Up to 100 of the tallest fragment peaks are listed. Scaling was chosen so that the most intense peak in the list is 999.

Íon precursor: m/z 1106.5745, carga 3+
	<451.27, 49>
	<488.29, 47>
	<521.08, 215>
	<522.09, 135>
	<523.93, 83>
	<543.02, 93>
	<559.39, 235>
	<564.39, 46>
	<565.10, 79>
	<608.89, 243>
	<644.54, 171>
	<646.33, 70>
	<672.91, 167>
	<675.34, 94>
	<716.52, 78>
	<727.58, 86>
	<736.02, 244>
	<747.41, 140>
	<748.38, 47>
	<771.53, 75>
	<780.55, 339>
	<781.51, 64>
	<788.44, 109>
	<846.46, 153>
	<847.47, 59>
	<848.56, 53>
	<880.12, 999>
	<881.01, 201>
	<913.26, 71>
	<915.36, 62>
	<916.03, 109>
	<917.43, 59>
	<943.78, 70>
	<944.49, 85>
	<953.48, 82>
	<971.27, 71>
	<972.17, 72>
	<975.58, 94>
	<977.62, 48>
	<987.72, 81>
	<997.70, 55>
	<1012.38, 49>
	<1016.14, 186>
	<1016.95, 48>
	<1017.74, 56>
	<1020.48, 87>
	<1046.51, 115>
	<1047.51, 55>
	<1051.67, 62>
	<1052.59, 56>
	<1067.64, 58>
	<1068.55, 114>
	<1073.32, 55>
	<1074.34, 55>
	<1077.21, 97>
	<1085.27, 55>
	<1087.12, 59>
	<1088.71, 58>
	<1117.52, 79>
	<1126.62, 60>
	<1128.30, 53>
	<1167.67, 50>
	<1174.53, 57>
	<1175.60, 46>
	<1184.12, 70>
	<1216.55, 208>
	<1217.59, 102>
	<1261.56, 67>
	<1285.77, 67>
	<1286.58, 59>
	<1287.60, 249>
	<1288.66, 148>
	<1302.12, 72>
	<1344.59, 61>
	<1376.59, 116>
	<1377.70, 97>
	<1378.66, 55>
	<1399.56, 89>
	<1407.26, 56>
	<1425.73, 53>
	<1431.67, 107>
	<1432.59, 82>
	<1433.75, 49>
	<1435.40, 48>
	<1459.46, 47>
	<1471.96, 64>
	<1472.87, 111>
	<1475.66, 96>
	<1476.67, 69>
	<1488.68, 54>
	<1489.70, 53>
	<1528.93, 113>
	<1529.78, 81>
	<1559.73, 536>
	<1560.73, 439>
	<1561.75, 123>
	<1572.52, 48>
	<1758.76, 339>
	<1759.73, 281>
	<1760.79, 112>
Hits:
1) [TMTpro]-EAGLLEEAVAGSGAPGEVDSAGAEVTSALLSR, secure, 99%
Modifications: a TMTpro tag on the N-terminus | Molecular formula: C134[13C]7H234N36[15N]2O53 | Calculated mass: 3316.6959 Da | Share of listed intensity explained: 60%
Assignments: 488.29 is y4+; 646.33 is y6+ +SA; 747.41 is y7+ +T; 846.46 is y8+ +V; 975.58 is y9+ +E; 1174.53 is y12+ +AGA; 1261.56 is y13+ +S; 1376.59 is y14+ +D; 1475.66 is y15+ +V; 1758.76 is y18+ +PGE; 880.12 is y18++; 915.36 is y19++ +A; 987.72 is y21++ +SG; 1016.14 is y22++ +G; 1051.67 is y23++ +A; 675.34 is b4+; 788.44 is b5+ +L; 917.43 is b6+ +E; 1117.52 is b8+ +EA; 1216.55 is b9+ +V; 608.89 is b9++; 1287.60 is b10+ +A; 1344.59 is b11+ +G; 672.91 is b11++; 1431.67 is b12+ +S; 1488.68 is b13+ +G; 1559.73 is b14+ +A; 780.55 is b14++; 1528.93 is b30++; 523.93 is y10++ or b7++; 559.39 is y5+ or b8++; 1046.51 is y10+ or b7+; 748.38 is y7+ 13C; 847.47 is y8+ 13C; 1175.60 is y12+ 13C; 1217.59 is b9+ 13C; 1288.66 is b10+ 13C; 1377.70 is y14+ 13C; 1432.59 is b12+ 13C; 1476.67 is y15+ 13C; 1489.70 is b13+ 13C; 1560.73 is b14+ 13C; 1759.73 is y18+ 13C

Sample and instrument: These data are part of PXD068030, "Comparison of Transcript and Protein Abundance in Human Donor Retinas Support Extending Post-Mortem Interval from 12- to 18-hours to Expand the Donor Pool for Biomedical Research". Origin (species): Homo sapiens. The sample: material: retina (macular punch inferior to fovea); mixed in multiplex: post-mortem interval 12 h and 18 h, 7 donors; fraction: high pH fraction 21% acetonitrile. For digestion, trypsin was used. Tandem mass spectra were obtained on Orbitrap Eclipse by means of CID fragmentation. Fragment masses are of low resolution, good to about 0.5 m/z.